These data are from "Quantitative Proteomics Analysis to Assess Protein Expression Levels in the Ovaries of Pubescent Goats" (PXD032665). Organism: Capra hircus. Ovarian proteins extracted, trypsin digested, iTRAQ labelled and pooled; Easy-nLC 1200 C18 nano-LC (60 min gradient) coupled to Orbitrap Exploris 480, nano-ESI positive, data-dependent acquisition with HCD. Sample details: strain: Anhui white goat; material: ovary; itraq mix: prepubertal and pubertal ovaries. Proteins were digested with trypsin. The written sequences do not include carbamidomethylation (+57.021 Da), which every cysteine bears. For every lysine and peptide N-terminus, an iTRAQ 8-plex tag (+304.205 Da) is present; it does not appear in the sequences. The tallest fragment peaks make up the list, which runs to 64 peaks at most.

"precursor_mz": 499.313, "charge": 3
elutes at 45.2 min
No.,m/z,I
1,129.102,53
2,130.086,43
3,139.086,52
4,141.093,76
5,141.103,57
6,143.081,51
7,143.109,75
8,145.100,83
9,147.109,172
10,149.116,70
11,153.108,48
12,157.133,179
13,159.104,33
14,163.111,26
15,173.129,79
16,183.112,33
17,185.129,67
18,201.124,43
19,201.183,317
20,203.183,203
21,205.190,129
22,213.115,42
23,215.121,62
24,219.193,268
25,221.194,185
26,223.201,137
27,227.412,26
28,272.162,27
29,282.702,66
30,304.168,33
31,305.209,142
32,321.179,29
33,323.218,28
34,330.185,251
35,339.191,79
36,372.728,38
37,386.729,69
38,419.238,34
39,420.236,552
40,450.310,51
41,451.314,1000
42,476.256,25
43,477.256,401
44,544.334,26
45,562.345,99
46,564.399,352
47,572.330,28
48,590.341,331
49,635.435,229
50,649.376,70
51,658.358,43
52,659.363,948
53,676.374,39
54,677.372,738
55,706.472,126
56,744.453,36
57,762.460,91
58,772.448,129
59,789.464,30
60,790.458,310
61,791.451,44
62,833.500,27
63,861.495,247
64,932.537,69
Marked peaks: y1 +K 451.314, y2 +L 564.399, y2++ 282.702, y3 +A 635.435, y4 +A 706.472, b1 +N[Deamidated] 420.236, b2 +G 477.256, b3 +L 590.341, b4 +S 677.372, b5 +L 790.458, b6 +A 861.495, b7 +A 932.537, b3-H2O 572.330, b4-H2O 659.363, b5-H2O 772.448, a3 562.345, a4 649.376, a5 762.460, a6 833.500, AA internal 143.081, LA-CO internal 157.133, LS-CO internal 173.129, LS-H2O internal 183.112, LA internal 185.129, LS internal 201.124, intact tag 305.209
Possible sequences:
1. N[Deamidated]GLSLAALK | 0.99
Modified residues: deamidation on N1; Molecular formula: C53[13C]14H118N16[15N]2O19; Protein: H1.5 linker histone, cluster member (H1-5, A0A452DM79); Position in protein: 58-66; Observed mass: 1494.917 Da